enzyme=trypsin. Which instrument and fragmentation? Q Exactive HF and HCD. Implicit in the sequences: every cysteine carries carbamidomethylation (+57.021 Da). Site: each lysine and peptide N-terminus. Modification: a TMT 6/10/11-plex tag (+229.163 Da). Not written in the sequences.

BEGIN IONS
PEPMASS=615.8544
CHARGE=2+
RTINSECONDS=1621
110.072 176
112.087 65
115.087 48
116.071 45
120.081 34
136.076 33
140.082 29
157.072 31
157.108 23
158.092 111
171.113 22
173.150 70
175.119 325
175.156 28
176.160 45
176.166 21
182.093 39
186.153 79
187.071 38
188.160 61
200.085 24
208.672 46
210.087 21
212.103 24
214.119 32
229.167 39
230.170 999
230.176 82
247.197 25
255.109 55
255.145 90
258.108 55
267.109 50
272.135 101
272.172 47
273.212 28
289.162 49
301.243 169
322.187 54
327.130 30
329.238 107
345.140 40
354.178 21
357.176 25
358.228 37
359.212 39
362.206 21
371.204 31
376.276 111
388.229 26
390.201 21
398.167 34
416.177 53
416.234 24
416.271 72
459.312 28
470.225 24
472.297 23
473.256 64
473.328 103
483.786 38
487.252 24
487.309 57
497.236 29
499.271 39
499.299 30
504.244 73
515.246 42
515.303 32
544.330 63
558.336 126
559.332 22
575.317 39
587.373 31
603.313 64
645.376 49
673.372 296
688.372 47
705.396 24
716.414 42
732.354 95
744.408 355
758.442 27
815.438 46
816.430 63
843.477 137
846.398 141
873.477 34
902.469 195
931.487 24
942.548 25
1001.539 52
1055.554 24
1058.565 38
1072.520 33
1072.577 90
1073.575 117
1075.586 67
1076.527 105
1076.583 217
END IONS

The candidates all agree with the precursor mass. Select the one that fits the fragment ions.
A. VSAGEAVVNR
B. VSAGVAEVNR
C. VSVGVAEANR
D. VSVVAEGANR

Best fit: A

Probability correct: 0.99
What each peak is:
175.119: y1
289.162: y2
388.229: y3
558.336: y5
815.438: y8
902.469: y9
329.238: b1
416.271: b2
487.309: b3
544.330: b4
673.372: b5
744.408: b6
843.477: b7
942.548: b8
157.108: y1-H2O
158.092: y1-NH3
272.135: y2-NH3
371.204: y3-NH3
301.243: a1
459.312: a3
645.376: a5
716.414: a6
258.108: internal-AGE
345.140: internal-SAGE
357.176: internal-GEAV
112.087: imm. R-NH3
230.170: whole tag